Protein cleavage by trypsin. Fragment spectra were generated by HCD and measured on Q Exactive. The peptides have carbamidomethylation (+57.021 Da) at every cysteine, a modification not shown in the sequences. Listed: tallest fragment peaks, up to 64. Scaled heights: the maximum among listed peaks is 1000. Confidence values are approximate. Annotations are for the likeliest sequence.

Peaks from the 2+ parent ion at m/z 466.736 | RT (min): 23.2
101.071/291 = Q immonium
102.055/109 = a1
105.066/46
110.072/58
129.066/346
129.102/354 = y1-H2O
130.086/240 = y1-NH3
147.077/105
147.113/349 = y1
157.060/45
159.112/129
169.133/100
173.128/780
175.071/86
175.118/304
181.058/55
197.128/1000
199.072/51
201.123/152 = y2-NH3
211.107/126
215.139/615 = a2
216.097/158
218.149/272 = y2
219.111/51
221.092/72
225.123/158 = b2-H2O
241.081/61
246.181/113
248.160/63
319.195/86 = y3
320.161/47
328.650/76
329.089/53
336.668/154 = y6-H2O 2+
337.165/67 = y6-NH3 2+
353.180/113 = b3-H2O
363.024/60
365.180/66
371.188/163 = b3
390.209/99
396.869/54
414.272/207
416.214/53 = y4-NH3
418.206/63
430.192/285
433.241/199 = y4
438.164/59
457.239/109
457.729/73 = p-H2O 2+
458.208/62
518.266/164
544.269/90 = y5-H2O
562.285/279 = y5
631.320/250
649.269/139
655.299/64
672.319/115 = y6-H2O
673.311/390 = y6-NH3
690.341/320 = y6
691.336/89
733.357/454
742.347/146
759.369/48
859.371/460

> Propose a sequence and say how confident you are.
EIQENTAK
Chance of being right: 0.99

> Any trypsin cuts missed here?
None were missed.

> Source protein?
LINE-1 retrotransposable element ORF1 protein (O08905), residues 77 to 84 (other genes whose proteins hold it: 11).

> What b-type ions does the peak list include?
b3.

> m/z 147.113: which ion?
Peak m/z 147.113 -> y1: the last residue (K), charge 1+.